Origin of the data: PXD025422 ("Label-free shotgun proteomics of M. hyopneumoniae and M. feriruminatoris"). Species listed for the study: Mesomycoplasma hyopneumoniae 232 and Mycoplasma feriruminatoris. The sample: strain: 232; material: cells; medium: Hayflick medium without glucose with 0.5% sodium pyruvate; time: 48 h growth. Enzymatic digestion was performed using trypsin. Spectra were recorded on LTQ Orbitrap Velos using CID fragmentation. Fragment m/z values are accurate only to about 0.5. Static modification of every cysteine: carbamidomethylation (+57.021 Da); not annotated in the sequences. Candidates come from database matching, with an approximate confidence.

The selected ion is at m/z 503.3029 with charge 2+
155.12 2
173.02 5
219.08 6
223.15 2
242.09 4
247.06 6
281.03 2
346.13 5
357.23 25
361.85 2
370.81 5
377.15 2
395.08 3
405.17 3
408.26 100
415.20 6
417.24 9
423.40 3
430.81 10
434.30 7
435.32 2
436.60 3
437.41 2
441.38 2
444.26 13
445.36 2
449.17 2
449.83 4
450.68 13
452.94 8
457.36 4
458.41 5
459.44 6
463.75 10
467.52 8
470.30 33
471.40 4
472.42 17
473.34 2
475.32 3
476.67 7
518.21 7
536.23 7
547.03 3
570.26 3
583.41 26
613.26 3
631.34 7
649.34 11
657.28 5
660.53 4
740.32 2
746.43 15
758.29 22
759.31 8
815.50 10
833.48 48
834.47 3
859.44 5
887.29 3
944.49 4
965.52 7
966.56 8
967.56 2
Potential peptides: {"ATSYLLPIK": "99%"}
PTMs: none
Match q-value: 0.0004
From protein: Lipoprotein (mhp378, Q600S6)
Observed mass: 1004.591 Da
Order not fixed by the main ion series: A1-T2, S3-Y4, P7-I8
Peak labels:
155.12 2 b2-H2O
173.02 5 b2
219.08 6 ?
223.15 2 ?
242.09 4 ?
247.06 6 ?
281.03 2 ?
346.13 5 ?
357.23 25 y3
361.85 2 ?
370.81 5 ?
377.15 2 ?
395.08 3 ?
405.17 3 b4-H2O
408.26 100 y7-H2O²⁺
415.20 6 ?
417.24 9 y7²⁺
423.40 3 ?
430.81 10 ?
434.30 7 ?
435.32 2 ?
436.60 3 ?
437.41 2 ?
441.38 2 ?
444.26 13 ?
445.36 2 ?
449.17 2 ?
449.83 4 ?
450.68 13 ?
452.94 8 ?
457.36 4 ?
458.41 5 ?
459.44 6 ?
463.75 10 ?
467.52 8 ?
470.30 33 y4
471.40 4 y4 13C
472.42 17 ?
473.34 2 ?
475.32 3 ?
476.67 7 ?
518.21 7 b5-H2O
536.23 7 b5
547.03 3 ?
570.26 3 ?
583.41 26 y5
613.26 3 ?
631.34 7 b6-H2O
649.34 11 b6
657.28 5 ?
660.53 4 ?
740.32 2 ?
746.43 15 y6 or b7
758.29 22 ?
759.31 8 ?
815.50 10 y7-H2O
833.48 48 y7
834.47 3 y7 13C
859.44 5 b8
887.29 3 ?
944.49 4 ?
965.52 7 ?
966.56 8 ?
967.56 2 ?